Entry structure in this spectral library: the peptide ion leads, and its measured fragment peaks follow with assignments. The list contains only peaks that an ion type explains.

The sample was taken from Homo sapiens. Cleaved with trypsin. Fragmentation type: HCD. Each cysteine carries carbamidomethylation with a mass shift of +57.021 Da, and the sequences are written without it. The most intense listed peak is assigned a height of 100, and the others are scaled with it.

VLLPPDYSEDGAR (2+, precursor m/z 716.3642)
(129.067 3%) [int GA] (136.077 3%) [imm(Y)] (158.094 6%) [y1-NH3]
(175.120 21%) [y1] (183.151 9%) [int LP-CO] (185.094 8%) [int PD-CO]
(185.166 72%) [a2] (195.115 3%) [int PP] (211.146 7%) [int LP]
(213.089 23%) [int PD] (213.162 91%) [b2] (251.105 6%) [int YS]
(303.180 98%) [y3] (310.142 14%) [int PPD] (376.154 2%) [int PDY]
(418.209 15%) [y4] (473.208 3%) [int PPDY] (496.213 2%) [y9-H2O^2+]
(505.220 30%) [y9^2+] (547.250 9%) [y5] (553.746 100%) [y10^2+]
(634.284 26%) [y6] (707.260 3%) [int PDYSED] (797.349 61%) [y7]
(912.379 45%) [y8] (991.422 2%) [y9-H2O] (1009.430 92%) [y9]
(1088.476 3%) [y10-H2O] (1106.484 47%) [y10] (1219.564 3%) [y11]
Certainty: 0.99